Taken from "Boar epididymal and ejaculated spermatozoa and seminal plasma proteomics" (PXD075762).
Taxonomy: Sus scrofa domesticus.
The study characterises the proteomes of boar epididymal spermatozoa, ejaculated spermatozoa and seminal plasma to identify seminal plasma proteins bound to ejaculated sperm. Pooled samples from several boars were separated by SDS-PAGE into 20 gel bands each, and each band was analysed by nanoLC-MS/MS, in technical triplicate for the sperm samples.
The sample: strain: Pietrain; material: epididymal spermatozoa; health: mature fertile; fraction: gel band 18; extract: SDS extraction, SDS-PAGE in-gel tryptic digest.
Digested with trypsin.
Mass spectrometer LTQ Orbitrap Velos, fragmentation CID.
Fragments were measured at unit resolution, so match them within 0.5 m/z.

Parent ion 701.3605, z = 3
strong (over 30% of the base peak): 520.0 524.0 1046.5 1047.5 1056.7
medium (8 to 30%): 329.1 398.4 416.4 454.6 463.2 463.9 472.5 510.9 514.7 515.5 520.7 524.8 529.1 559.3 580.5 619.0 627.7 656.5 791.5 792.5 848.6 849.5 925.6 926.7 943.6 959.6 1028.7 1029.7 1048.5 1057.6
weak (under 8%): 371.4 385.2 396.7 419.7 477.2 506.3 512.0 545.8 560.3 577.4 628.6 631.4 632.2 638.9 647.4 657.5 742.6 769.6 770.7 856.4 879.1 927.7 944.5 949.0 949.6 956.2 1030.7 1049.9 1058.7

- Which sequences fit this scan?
  RPSAFPLSSLPTGPYDSPGR (almost certain)

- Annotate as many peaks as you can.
  416.4 y4 | 791.5 y7 +PYD | 848.6 y8 +G | 949.6 y9 +T | 1046.5 y10 +P | 524.0 y10^2 | 580.5 y11^2 +L | 559.3 b5 | 769.6 b7 +PL | 943.6 b9 +SS | 472.5 b9^2 | 1056.7 b10 +L | 529.1 b10^2 | 577.4 b11^2 +P | 398.4 y4-H2O | 926.7 b9-NH3 | 520.0 b10-H2O^2 | 619.0 b12-H2O^2 | 329.1 b6^2 or y3 | 656.5 b6 or b13^2 | 560.3 b5 M+1 | 927.7 b9-NH3 M+1 | 944.5 b9 M+1 | 1047.5 y10 M+1 | 1057.6 b10 M+1

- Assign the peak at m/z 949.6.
  The peak at m/z 949.6 is y9: the last 9 residues (TGPYDSPGR), charge 1+.

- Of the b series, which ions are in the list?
  b5, b7, b9, b10 and b11.

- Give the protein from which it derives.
  Uncharacterized protein (A0A8D1L8S2), residues 259 to 278.